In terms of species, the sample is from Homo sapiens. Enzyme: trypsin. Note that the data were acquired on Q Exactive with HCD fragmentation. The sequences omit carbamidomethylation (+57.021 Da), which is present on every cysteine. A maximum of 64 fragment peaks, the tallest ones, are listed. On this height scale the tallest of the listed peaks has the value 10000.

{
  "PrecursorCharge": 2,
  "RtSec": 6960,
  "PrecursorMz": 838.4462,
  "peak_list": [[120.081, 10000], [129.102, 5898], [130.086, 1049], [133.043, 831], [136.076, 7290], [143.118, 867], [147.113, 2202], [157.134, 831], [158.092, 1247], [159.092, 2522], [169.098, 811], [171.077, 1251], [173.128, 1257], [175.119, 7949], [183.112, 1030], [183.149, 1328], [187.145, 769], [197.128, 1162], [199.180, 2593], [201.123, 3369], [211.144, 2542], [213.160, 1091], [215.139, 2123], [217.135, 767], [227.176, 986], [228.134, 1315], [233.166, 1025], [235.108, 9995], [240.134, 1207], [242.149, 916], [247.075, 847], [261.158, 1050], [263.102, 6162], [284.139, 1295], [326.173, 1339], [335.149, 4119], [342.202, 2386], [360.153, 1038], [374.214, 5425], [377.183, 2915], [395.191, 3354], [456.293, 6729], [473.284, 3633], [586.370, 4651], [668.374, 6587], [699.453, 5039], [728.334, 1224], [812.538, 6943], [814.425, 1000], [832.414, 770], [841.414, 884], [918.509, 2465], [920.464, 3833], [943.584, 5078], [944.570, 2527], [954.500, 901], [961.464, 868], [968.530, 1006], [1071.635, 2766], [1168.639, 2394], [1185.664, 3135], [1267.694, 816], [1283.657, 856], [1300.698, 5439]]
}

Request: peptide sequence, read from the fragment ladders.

The 2+ precursor ion, m/z 838.4462, has neutral mass 1674.878 Da.

y ions, from the C-terminus, starting at water plus a proton (19.018):
y1 175.119: +156.101 = R
y3 374.214: +199.095 = a mass that would fit A + Q
y4 473.284: +99.070 = V
y5 586.370: +113.086 = L/I
y6 699.453: +113.083 = L/I
y7 812.538: +113.085 = L/I
y8 943.584: +131.046 = M
y9 1071.635: +128.051 = Q
y10 1185.664: +114.029 = N
y11 1300.698: +115.034 = D
Last y -> MH+ (whole peptide): 375.19 = a gap that this step does not resolve

Combined: [375.19 Da]DNQMLLLV[199.095 Da]R. These steps give only the mass of each gap. Read L as L or I.

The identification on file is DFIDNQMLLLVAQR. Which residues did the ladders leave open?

DFI weighs 375.179, for the gap of 375.19.
AQ weighs 199.096, for the gap of 199.095.
Its calculated mass is 1674.876 Da, and the precursor gives 1674.878.

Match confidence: 0.99
Labelled peaks:
175.119,y1 +R
374.214,y3 +AQ
473.284,y4 +V
586.370,y5 +L
699.453,y6 +L
812.538,y7 +L
943.584,y8 +M
1071.635,y9 +Q
1185.664,y10 +N
1300.698,y11 +D
263.102,b2 +DF
158.092,y1-NH3
1168.639,y10-NH3
235.108,a2
199.180,internal LL-CO
213.160,internal LV
227.176,internal LL
233.166,internal FI-CO
261.158,internal FI
120.081,immonium F